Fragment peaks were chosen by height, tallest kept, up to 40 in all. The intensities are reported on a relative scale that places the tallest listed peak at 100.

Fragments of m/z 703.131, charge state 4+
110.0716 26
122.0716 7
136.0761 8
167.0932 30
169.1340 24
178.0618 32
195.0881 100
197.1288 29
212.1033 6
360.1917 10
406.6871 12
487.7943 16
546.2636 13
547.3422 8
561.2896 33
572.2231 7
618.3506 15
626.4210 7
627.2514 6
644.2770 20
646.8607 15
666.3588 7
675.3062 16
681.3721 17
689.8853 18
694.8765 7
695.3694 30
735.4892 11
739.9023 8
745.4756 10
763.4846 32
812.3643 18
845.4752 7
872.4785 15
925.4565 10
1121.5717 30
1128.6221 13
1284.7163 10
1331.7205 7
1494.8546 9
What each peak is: 110.0716 (imm. H) | 136.0761 (imm. Y) | 167.0932 (a2) | 169.1340 (int. PV-CO) | 195.0881 (b2) | 197.1288 (int. PV) | 360.1917 (int. PVY) | 406.6871 (y7(2+)) | 546.2636 (y5) | 561.2896 (y10(2+)) | 666.3588 (y12(2+)) | 675.3062 (y6) | 739.9023 (b13(2+)) | 812.3643 (y7) | 872.4785 (y23(3+)) | 925.4565 (y8) | 1121.5717 (y10) | 1128.6221 (y20(2+)) | 1331.7205 (y12)
Possible peptides:
* GHPVYPQLRPGYIPIPVLHEGAENR (very likely)
Elemental formula: C129H197N37O34 | Theoretical neutral mass: 2808.4824 Da | Species: Homo sapiens | Order taken from the database: G1-H2, P3-Y5, P6-I13, P14-I15, P16-V17, G21-R25

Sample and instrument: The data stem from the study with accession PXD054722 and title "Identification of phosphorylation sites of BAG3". The sample analysed here came from Homo sapiens. Experimental condition: strain: HEK293; material: cells; genotype: BAG3-FLAG + empty Myc vector; extract: anti-FLAG immunoprecipitate, BAG3 gel band, trypsin digest. The protease here was trypsin. Instrument = Q Exactive; fragmentation = HCD.